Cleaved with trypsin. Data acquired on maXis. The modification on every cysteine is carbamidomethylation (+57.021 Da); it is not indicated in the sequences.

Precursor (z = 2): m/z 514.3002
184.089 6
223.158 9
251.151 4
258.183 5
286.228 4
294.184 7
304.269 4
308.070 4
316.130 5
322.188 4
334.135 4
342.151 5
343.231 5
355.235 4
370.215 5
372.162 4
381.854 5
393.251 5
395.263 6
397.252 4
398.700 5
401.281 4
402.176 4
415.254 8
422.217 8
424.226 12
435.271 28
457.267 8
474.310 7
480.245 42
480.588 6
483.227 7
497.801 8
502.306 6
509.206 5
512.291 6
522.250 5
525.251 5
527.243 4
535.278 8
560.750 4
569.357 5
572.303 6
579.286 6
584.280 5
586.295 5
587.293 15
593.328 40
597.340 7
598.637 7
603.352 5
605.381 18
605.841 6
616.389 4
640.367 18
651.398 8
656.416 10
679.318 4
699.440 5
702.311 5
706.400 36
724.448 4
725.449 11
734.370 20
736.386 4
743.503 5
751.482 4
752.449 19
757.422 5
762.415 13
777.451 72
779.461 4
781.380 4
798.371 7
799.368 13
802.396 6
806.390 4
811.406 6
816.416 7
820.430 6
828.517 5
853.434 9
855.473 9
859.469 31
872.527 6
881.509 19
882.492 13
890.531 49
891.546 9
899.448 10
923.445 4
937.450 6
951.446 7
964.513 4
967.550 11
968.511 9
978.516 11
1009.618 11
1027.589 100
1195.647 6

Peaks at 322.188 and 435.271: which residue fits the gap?
That is a gap of 113.083, so it matches leucine or isoleucine (L/I) (residue mass 113.084).

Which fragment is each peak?
ion	m/z
prec	1027.589
y_7	777.451
y_8	890.531
y_4	480.245
y_5	593.328
b_4	435.271
b_7	752.449
b_6	605.381
a_2	223.158
b_6-H2O^2	294.184
y_8-H2O	872.527
int(ALLG)	355.235
b_2	251.151
b_3	322.188
a_7	724.448

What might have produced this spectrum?
* HIALLGFEK, very strong, 99%

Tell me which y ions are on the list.
y4, y5, y7 and y8.

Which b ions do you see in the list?
b2, b3, b4, b6 and b7.

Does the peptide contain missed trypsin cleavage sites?
None present.

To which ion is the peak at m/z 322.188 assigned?
The identity of the m/z 322.188 peak is b_3: the first 3 residues (HIA), charge 1+.